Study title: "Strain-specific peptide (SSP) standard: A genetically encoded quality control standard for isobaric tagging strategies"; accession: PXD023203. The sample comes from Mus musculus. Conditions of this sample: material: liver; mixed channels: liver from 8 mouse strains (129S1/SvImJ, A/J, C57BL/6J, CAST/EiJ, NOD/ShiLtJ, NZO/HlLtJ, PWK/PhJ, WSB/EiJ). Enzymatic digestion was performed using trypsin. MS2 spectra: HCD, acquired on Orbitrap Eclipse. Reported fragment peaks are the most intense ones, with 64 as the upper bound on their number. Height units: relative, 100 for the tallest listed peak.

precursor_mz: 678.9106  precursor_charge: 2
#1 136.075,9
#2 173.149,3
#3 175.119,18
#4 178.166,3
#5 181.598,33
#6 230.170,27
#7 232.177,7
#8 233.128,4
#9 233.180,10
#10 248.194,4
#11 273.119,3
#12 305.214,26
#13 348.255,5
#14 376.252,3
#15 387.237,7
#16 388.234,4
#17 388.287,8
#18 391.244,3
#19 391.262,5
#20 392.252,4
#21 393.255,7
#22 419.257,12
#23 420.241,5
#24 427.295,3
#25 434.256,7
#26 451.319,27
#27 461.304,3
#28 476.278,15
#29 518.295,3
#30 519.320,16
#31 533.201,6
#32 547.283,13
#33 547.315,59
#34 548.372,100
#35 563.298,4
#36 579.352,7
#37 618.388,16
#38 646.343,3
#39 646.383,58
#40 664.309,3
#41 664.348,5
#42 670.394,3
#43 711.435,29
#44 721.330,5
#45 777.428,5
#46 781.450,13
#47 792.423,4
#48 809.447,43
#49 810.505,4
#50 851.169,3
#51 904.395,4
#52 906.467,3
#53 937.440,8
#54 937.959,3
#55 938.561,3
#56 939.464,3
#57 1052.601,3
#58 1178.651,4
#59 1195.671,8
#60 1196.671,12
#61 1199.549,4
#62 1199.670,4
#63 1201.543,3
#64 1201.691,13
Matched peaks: {"136.08": "imm Y", "305.21": "cleaved tag", "391.26": "a1", "419.26": "b1", "451.32": "y1", "476.28": "b2", "519.32": "a3", "547.32": "b3", "548.37": "y2", "618.39": "a4", "646.38": "b4", "670.39": "parent-NH3^2", "711.44": "y3", "781.45": "a5", "792.42": "b5-NH3", "809.45": "b5", "810.51": "y4", "938.56": "y6"}
Candidate sequences:
#1 (+304.21)-NGAVYPK(+304.21) | near certain, 99%
Calculated mass: 1355.8058 Da
Precursor error: +0.6 ppm
Bonds covered: 6 of 6
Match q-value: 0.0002
From protein: Galactose mutarotase (Galm, Q8K157)
Location: 294-300
Observed mass: 1355.807 Da
Order taken from the database: none